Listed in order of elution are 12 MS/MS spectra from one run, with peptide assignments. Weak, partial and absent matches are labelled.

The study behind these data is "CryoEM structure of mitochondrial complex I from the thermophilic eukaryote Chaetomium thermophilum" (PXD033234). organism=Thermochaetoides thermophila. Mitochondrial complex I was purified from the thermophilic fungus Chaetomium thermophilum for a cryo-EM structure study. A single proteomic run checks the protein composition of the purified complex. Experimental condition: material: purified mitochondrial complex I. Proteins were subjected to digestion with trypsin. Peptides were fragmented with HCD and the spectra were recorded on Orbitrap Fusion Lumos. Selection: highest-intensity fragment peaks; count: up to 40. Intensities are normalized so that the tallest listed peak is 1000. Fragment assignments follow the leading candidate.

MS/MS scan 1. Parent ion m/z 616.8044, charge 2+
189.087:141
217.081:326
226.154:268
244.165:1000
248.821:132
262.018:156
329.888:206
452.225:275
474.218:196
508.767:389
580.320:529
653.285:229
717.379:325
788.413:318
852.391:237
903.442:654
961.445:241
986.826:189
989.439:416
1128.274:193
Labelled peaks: -
Peptide: unassigned
Neutral mass: 1231.594 Da

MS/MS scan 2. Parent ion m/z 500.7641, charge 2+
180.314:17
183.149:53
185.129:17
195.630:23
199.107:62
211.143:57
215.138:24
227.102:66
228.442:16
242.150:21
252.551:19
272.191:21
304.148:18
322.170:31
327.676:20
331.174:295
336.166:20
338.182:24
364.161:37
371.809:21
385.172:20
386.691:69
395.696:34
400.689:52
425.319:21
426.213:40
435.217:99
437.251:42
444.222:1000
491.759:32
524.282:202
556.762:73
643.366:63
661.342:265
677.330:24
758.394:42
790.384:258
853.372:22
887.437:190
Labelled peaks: -
Peptide: no confident match
Neutral mass: 999.514 Da

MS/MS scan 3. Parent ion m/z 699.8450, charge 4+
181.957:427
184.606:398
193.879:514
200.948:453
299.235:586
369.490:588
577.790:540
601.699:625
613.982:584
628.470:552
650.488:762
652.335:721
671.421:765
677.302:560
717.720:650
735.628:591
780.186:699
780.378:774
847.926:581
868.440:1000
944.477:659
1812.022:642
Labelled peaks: -
Peptide: no reliable match
Neutral mass: 2795.351 Da

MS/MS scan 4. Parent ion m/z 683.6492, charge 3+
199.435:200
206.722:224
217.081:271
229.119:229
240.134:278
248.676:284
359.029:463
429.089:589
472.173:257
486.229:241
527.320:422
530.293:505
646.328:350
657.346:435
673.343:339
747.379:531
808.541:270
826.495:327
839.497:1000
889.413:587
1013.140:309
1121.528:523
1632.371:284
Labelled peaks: -
Peptide: not identified
Neutral mass: 2047.926 Da

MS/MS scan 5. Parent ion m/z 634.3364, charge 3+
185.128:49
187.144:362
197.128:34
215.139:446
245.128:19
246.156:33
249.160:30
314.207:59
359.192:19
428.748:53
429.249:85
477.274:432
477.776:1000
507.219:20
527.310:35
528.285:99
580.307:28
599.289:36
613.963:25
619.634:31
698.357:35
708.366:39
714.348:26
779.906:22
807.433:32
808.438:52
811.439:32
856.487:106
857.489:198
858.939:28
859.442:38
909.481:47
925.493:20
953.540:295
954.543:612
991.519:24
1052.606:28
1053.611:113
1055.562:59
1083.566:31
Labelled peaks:
779.906 → y14++
858.939 → y16++ +SA
185.128 → b2 +AL
859.442 → y16++ 13C
Peptide: ALSAAELEKLQATADQNK [unlikely, 35%]
Neutral mass: 1899.987 Da
Apparently also in the isolation window: TIVPPNSALQVK, 2+, precursor 633.87. Ions: b2 215.139, b3 314.207, y8 856.487, y9 953.540, y10 1052.606

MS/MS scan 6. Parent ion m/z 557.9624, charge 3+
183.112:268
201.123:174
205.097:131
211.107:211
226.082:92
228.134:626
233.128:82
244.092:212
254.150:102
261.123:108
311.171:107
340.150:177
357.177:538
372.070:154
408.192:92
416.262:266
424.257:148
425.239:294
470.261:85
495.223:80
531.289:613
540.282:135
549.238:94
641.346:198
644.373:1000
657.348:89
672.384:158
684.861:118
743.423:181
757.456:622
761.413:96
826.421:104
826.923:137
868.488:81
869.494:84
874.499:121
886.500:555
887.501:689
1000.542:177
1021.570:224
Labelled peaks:
761.413 → y7
874.499 → y8 +I
1021.570 → y9 +F
641.346 → y11++ +PY
684.861 → y12++ +S
205.097 → b2 +GF
Peptide: GFVSPYFITDAKAQK [probable, 90%]
Modified residues: none
Formula: C79H118N18O22
From protein: Mitochondrial heat shock protein 60-like protein (CTHT_0006080, G0RYB3)
Neutral mass: 1670.865 Da
Apparently also in the isolation window: LNELLDQIR, 2+, precursor 557.32. Ions: b2 228.134, b3 357.177, y3 416.262, b4 470.261, y4 531.289, y5 644.373, y6 757.456, y7 886.500, y8 1000.542

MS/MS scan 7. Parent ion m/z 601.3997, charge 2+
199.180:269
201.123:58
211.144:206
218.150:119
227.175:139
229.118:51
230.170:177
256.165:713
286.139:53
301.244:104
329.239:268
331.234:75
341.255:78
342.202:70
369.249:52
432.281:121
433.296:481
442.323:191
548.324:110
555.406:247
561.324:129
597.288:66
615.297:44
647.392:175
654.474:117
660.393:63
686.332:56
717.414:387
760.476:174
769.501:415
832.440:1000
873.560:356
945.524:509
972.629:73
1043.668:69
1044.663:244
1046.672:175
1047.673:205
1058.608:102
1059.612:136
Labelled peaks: -
Peptide: no reliable match
Neutral mass: 1200.785 Da

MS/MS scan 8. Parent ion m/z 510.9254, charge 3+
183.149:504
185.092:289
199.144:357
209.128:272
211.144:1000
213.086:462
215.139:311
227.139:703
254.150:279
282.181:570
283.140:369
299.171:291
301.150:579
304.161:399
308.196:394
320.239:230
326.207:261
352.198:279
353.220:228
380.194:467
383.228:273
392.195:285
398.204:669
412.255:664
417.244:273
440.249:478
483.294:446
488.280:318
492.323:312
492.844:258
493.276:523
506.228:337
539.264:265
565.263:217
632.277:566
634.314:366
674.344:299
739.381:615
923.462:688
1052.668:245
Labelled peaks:
392.195 → y3 +NMK
539.264 → y4 +F
739.381 → y6 +SL
565.263 → b5
Peptide: DSSKFVQSLFNMK [likely, 80%]
Neutral mass: 1529.754 Da

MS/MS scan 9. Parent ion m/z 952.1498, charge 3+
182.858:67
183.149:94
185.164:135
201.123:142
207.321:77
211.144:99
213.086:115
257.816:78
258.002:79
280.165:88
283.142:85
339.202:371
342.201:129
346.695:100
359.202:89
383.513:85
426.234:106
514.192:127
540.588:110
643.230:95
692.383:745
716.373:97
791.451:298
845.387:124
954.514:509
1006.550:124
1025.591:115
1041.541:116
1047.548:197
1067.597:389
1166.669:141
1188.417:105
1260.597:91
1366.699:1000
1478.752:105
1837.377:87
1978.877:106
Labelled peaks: -
Peptide: no confident match
Neutral mass: 2853.428 Da
Seems to contain ions of: TVTFKNELNPDWDEVLYVPVHSPR, 3+, precursor 952.48. Ions: b2 201.123, y3 359.202, y6 692.383, y7 791.451, y8 954.514, b9 1047.548, y9 1067.597, y10 1166.669

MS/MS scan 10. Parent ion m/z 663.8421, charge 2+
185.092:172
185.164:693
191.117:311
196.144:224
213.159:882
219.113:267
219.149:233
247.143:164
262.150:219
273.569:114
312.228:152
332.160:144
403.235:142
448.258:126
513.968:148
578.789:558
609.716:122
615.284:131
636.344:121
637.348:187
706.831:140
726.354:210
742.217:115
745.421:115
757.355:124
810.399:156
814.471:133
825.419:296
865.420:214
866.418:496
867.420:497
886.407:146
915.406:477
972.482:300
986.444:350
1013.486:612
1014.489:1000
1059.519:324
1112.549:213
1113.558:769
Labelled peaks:
448.258 → y4
726.354 → y6 +YD
825.419 → y7 +V
972.482 → y8 +F
1059.519 → y9 +S
578.789 → y10++ +P
Peptide: VAPSFVYDMLGK [confident, 98%]
Modified residues: none
Formula: C62H95N13O17S
From protein: ER membrane protein complex subunit 1 (CTHT_0014680, G0S1S9)
Neutral mass: 1325.670 Da

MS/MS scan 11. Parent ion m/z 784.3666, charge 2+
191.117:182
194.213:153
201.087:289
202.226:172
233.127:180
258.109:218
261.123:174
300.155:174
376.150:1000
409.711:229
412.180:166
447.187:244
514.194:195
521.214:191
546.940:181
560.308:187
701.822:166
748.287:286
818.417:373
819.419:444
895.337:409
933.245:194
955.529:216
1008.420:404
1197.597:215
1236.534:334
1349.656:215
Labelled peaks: -
Peptide: no confident match
Neutral mass: 1566.719 Da

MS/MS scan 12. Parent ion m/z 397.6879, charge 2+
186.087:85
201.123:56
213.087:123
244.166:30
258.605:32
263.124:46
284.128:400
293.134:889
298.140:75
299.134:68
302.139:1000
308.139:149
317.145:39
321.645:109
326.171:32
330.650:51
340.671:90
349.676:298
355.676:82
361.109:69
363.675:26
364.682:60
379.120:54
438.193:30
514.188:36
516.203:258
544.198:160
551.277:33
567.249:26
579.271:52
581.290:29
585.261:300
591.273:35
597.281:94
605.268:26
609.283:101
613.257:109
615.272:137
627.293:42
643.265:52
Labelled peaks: -
Peptide: none found
Neutral mass: 793.361 Da